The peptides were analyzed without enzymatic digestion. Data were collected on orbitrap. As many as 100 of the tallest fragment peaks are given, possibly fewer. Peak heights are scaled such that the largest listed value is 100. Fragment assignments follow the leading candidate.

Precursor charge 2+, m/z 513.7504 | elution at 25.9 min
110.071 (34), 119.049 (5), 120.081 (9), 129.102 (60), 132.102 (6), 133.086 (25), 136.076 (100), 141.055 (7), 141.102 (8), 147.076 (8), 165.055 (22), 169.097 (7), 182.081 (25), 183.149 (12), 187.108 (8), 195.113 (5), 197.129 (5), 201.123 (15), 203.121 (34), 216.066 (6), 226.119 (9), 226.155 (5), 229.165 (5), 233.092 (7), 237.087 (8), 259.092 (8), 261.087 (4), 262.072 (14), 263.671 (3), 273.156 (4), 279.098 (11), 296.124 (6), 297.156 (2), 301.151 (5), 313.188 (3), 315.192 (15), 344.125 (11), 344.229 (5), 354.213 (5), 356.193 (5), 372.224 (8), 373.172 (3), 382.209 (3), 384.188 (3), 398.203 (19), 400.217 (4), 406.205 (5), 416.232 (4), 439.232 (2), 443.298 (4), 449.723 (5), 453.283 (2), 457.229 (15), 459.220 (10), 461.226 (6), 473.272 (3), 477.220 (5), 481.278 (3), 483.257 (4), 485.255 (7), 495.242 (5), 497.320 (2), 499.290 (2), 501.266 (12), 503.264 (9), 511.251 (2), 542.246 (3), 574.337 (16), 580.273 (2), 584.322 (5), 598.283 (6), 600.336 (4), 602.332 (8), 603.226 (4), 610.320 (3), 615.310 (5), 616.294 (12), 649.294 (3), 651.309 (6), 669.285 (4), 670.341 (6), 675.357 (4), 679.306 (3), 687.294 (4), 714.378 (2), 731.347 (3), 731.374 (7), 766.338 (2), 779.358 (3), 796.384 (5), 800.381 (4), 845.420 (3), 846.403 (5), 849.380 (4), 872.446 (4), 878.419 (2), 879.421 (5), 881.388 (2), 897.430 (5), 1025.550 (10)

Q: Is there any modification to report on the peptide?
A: Negative.

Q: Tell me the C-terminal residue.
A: That is tyrosine (Y).

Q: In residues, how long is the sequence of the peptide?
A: Residues: 9.

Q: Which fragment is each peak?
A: y1 +Y at 182.08; y2 +N at 296.12; y7 at 796.38; b4 at 416.23; b5 +S at 503.26; b6 +V at 602.33; b7 +E at 731.37; b8 +N at 845.42; y2-NH3 at 279.10; y7-NH3 at 779.36; y8-NH3 at 878.42; b5-H2O at 485.26; b6-H2O at 584.32; a2 at 203.12; a6 at 574.34; int(KGS) at 273.16; int(VKGS) at 372.22; int(GSVE) at 373.17; imm. Y at 136.08

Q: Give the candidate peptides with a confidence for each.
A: MVKGSVENY, probability 0.99